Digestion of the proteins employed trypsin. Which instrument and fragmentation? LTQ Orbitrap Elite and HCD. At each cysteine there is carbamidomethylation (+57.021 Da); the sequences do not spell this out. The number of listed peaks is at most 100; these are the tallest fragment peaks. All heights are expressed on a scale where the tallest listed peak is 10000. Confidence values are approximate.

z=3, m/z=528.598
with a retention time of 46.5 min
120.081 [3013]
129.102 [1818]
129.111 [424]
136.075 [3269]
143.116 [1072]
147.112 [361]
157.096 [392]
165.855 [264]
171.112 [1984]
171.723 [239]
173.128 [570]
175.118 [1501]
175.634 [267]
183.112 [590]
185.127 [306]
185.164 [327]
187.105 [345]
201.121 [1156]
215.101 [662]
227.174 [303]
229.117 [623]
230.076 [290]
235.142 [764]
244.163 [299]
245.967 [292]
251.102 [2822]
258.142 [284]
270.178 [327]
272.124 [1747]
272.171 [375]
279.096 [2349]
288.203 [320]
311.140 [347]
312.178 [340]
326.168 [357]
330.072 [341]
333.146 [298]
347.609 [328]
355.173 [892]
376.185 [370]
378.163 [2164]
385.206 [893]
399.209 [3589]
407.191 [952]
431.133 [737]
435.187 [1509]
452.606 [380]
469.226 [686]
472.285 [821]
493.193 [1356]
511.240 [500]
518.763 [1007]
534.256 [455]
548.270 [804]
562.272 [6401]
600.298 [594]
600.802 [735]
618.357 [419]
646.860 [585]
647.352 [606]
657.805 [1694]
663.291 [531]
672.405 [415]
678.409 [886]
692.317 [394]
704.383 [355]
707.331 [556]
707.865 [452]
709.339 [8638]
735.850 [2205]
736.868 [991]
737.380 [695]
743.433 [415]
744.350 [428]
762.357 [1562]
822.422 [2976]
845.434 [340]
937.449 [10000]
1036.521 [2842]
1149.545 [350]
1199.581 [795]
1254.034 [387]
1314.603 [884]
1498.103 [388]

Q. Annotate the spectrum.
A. 175.12 is y1 +R | 312.18 is y2 +H | 399.21 is y3 +S | 562.27 is y4 +Y | 709.34 is y5 +F | 355.17 is y5++ | 822.42 is y6 +I | 937.45 is y7 +D | 469.23 is y7++ | 1036.52 is y8 +V | 518.76 is y8++ | 1199.58 is y9 +Y | 600.30 is y9++ | 1314.60 is y10 +D | 657.81 is y10++ | 707.33 is y11++ +V | 735.85 is y12++ +G | 171.11 is b2 +LG | 270.18 is b3 +V | 385.21 is b4 +D | 548.27 is b5 +Y | 762.36 is b7 +VD | 692.32 is y5-NH3 | 744.35 is b7-H2O | 143.12 is a2 | 129.10 is internal GV-CO | 157.10 is internal GV | 201.12 is internal DI-CO | 215.10 is internal VD | 229.12 is internal DI | 251.10 is internal YS | 272.12 is internal GVD | 279.10 is internal DY | 311.14 is internal FY | 376.19 is internal DIF | 378.16 is internal VDY | 435.19 is internal GVDY | 493.19 is internal DYVD | 120.08 is F immonium | 136.08 is Y immonium | 600.80 is y9++ isotope

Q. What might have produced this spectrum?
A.
#1 LGVDYVDIFYSHR (0.99)